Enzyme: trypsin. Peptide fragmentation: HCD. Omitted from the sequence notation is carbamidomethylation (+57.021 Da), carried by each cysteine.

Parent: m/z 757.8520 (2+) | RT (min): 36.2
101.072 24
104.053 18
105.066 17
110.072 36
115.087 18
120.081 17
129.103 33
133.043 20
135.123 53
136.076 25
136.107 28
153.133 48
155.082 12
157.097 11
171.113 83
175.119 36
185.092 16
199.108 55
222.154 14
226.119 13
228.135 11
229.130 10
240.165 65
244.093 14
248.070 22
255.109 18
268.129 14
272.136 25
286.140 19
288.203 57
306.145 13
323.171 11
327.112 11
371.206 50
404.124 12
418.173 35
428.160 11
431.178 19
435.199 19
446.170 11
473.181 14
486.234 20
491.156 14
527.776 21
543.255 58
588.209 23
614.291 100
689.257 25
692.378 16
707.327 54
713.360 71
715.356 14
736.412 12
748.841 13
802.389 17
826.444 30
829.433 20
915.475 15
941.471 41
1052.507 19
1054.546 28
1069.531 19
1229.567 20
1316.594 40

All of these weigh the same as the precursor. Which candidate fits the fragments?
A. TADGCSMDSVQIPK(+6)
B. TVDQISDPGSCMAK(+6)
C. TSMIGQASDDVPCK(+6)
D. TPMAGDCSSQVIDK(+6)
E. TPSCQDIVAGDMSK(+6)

Candidate E. Matching b and y ions: 3 for A, 2 for B, 2 for C, 4 for D and 17 for E.

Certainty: firm, 99%
Peak identities:
101.072	immonium Q
104.053	immonium M
133.043	immonium C(cam)
135.123	y1-H2O
136.107	y1-NH3
153.133	y1
157.097	int PS-CO
171.113	a2
185.092	int PS
199.108	b2
222.154	y2-H2O
228.135	int VAG
240.165	y2
244.093	int QD
248.070	int SC
268.129	b3-H2O
286.140	b3
371.206	y3
404.124	int CQD
418.173	a4
428.160	b4-H2O
446.170	b4
473.181	int PSCQ
486.234	y4
491.156	int SCQD
543.255	y5
588.209	int PSCQD
614.291	y6
689.257	b6
707.327	y13²⁺
713.360	y7
748.841	prec-H2O²⁺
826.444	y8
941.471	y9
1052.507	y10-NH3
1069.531	y10
1229.567	y11
1316.594	y12